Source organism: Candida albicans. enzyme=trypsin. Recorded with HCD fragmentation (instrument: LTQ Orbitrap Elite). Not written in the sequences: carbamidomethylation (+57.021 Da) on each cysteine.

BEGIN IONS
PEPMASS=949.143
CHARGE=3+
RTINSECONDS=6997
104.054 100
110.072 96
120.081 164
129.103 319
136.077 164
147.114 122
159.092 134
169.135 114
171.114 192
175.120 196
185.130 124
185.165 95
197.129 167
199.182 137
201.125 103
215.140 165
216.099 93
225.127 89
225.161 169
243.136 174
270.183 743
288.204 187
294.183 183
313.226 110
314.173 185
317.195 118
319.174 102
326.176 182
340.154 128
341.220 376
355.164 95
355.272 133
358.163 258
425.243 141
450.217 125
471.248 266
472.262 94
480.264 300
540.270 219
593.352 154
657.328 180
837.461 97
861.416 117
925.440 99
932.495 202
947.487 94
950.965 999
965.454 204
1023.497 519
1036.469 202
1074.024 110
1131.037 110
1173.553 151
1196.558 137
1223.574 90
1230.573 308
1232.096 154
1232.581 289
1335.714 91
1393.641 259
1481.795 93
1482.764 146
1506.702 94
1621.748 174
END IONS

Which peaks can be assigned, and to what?
175.120	y1 +R
319.174	y3 +GS
450.217	y4 +M
965.454	y9
1173.553	y11 +HA
1230.573	y12 +G
1393.641	y13 +Y
1506.702	y14 +I
1621.748	y15 +D
925.440	y17^2+ +EV
1023.497	y19^2+ +PV
1074.024	y20^2+ +T
1131.037	y21^2+ +N
1196.558	y22^2+ +M
1232.096	y23^2+ +A
171.114	b2 +LG
270.183	b3 +V
1223.574	y23-NH3^2+
326.176	int PVE
341.220	int GVIA
425.243	int PVEV
540.270	int PVEVD
104.054	imm(M)
110.072	imm(H)
136.077	imm(Y)

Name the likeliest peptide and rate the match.
LGVIAMNTPVEVDIYGHANSTNVMGSR (0.99)

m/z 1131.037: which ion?
At m/z 1131.037: y21^2+, corresponding to the last 21 residues (NTPVEVDIYGHANSTNVMGSR), charge 2+.

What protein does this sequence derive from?
Acetyl-CoA hydrolase (ACH1, P83773), residues 361 to 387.

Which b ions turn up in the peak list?
b2 and b3.